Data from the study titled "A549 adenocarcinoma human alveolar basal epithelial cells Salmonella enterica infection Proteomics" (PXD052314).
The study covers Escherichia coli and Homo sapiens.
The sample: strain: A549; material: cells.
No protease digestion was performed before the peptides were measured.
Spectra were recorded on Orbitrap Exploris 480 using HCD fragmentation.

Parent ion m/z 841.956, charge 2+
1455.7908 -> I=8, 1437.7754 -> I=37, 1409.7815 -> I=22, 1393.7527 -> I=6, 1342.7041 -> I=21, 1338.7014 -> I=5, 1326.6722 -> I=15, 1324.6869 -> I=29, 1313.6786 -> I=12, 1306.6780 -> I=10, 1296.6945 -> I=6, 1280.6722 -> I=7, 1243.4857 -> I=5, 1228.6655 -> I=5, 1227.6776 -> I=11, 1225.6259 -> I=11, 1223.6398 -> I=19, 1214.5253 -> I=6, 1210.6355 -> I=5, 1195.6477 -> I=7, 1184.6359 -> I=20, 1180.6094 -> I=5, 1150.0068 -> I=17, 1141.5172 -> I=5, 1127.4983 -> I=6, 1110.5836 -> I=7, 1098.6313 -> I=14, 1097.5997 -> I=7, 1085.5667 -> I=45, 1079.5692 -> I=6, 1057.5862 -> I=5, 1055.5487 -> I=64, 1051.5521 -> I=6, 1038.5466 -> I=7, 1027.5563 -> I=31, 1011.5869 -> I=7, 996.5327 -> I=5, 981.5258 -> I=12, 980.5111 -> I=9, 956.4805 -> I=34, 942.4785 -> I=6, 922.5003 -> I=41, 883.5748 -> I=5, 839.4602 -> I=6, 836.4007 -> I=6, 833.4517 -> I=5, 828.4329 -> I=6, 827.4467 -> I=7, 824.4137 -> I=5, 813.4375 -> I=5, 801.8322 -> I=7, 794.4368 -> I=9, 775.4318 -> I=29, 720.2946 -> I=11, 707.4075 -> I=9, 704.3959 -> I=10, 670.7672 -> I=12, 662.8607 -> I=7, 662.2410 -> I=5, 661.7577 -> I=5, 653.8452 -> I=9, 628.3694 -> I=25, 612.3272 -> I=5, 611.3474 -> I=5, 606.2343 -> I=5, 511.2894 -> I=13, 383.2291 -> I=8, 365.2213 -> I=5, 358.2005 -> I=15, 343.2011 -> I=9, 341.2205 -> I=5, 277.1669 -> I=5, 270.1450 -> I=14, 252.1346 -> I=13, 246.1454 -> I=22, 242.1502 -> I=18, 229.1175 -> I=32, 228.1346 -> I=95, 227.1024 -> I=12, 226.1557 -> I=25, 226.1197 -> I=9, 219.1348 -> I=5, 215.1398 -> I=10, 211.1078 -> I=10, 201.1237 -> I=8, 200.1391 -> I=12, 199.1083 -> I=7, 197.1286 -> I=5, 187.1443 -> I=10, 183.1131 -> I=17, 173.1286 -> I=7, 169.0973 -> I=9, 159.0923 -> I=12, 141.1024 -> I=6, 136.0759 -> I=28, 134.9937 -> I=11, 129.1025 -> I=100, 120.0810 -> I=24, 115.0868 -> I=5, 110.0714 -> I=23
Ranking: {"LNIDESQRVPATLQV": "firm, 99%"}
Molecular formula: C72H123N21O25; Calculated monoisotopic mass: 1681.8999 Da; Share of listed intensity explained: 43%; Order not fixed by the main ion series: L1-N2, Q7-R8, P10-A11, Q14-V15
Peak labels: 228.1346 -> b2 | 1055.5487 -> b9 | 1437.7754 -> b13 | 956.4805 -> b8 | 229.1175 -> y2-NH3 | 1027.5563 -> a9 | 1324.6869 -> b12 | 628.3694 -> y6 | 1409.7815 -> a13 | 246.1454 -> y2 | 1342.7041 -> y12 | 1223.6398 -> b11 | 1098.6313 -> y10 | 270.1450 -> internal PAT | 252.1346 -> internal PAT-H2O | 511.2894 -> internal PATLQ | 200.1391 -> a2 | 1227.6776 -> y11 | 211.1078 -> b2-NH3 | 1306.6780 -> b12-H2O | 653.8452 -> b12-H2O 2+ | 343.2011 -> internal TLQ | 1455.7908 -> y13 | 383.2291 -> internal PATL | 1195.6477 -> a11 | 1011.5869 -> y9 | 1296.6945 -> a12 | 833.4517 -> prec-NH3 2+ | 1210.6355 -> y11-NH3 | 341.2205 -> b3 | 612.3272 -> b11 2+ | 611.3474 -> y6-NH3